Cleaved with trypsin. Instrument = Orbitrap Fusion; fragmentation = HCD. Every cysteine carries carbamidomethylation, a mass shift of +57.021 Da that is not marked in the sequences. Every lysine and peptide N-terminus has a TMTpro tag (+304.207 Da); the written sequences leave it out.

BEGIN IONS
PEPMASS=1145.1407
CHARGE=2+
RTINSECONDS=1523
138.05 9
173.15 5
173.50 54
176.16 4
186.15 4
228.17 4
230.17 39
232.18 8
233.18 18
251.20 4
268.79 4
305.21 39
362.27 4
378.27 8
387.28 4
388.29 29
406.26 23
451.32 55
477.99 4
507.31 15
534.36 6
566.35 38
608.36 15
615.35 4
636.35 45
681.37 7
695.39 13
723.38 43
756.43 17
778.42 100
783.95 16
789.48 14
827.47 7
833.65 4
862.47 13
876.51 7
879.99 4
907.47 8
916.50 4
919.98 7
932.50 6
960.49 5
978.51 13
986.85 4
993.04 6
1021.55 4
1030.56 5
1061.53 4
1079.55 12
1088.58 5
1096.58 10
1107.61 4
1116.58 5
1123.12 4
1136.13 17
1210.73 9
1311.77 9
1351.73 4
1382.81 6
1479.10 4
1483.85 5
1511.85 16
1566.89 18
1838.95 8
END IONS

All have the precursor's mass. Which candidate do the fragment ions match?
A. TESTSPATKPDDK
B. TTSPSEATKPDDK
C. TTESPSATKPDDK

Candidate C. Count the b and y ions that match: 19 for A, 17 for B and 22 for C.

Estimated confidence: confident
Interpreted peaks: {"tag ion": 305.21, "a1": 378.27, "b1": 406.26, "y1": 451.32, "b2": 507.31, "internal-TK": 534.36, "y2": 566.35, "a3": 608.36, "b3": 636.35, "y3": 681.37, "a4": 695.39, "b4": 723.38, "b9^2+": 756.43, "y4": 778.42, "y9^2+": 783.95, "internal-PSATK": 789.48, "y10^2+": 827.47, "b11^2+": 862.47, "b6": 907.47, "b12^2+": 919.98, "b7-H2O": 960.49, "b7": 978.51, "b8-H2O": 1061.53, "b8": 1079.55, "prec-H2O^2+": 1136.13, "y5": 1210.73, "y6": 1311.77, "y7": 1382.81, "a9": 1483.85, "b9": 1511.85, "y9": 1566.89, "b12": 1838.95}